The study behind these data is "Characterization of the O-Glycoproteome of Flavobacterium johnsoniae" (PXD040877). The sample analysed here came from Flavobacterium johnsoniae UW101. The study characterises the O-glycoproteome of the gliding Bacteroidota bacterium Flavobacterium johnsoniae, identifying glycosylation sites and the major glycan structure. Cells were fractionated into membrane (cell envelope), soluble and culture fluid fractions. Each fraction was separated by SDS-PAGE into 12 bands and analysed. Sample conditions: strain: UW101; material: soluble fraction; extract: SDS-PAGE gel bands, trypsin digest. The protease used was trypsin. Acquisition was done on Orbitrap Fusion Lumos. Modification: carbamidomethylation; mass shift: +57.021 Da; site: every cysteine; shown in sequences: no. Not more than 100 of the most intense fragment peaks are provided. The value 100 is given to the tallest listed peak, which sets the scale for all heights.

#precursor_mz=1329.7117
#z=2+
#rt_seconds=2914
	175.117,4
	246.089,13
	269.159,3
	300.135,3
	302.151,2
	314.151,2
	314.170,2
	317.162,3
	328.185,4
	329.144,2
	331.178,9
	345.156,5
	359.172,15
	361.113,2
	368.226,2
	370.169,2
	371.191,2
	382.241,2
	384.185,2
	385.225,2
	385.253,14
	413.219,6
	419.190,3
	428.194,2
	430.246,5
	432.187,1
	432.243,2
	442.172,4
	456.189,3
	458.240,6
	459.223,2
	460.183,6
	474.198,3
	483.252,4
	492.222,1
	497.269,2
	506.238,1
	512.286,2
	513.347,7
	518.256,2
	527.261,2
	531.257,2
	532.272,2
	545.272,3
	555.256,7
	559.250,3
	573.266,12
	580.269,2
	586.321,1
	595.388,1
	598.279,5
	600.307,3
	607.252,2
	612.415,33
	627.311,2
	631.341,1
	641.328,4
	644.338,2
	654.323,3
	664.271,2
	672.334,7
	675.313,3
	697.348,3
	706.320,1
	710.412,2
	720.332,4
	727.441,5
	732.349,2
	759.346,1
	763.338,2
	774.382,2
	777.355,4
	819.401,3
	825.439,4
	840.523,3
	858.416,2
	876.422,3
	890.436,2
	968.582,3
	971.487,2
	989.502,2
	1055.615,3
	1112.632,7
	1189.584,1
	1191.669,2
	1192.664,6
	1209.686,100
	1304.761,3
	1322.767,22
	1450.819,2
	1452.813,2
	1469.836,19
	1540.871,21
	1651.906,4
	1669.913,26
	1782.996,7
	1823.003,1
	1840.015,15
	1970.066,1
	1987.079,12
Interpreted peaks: 175.117: y1 +R, 385.253: y3 +PI, 513.347: y4 +K, 612.415: y5 +V, 727.441: y6 +D, 840.523: y7 +I, 968.582: y8 +Q, 1055.615: y9 +S, 1112.632: y10 +G, 1209.686: y11 +P, 1322.767: y12 +L, 1469.836: y13 +F, 1540.871: y14 +A, 1669.913: y15 +E, 1782.996: y16 +I, 1840.015: y17 +G, 1987.079: y18 +F, 246.089: b3 +GGM, 359.172: b4 +I, 458.240: b5 +V, 573.266: b6 +D, 672.334: b7 +V, 819.401: b8 +F, 876.422: b9 +G, 989.502: b10 +I, 1189.584: b12 +EA, 368.226: y3-NH3, 595.388: y5-NH3, 710.412: y6-NH3, 1191.669: y11-H2O, 1192.664: y11-NH3, 1304.761: y12-H2O, 1452.813: y13-NH3, 1651.906: y15-H2O, 1823.003: y17-NH3, 1970.066: y18-NH3, 555.256: b6-H2O, 654.323: b7-H2O, 858.416: b9-H2O, 971.487: b10-H2O, 331.178: a4, 430.246: a5, 545.272: a6, 644.338: a7, 302.151: GMI internal, 314.170: VDV internal, 328.185: IVD internal, 370.169: PGSQ internal, 371.191: GIEA internal, 419.190: DVFG internal, 459.223: MIVD internal, 483.252: PGSQI internal, 598.279: PGSQID internal
Proposed sequence: GGMIVDVFGIEAFLPGSQIDVKPIR
Match confidence: 99%
PTMs: none
Formula: C122H196N30O34S
Calculated monoisotopic mass: 2657.4251 Da
Share of listed intensity explained: 80%
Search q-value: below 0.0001
From protein: 30S ribosomal protein S1 (rpsA, A5FG81)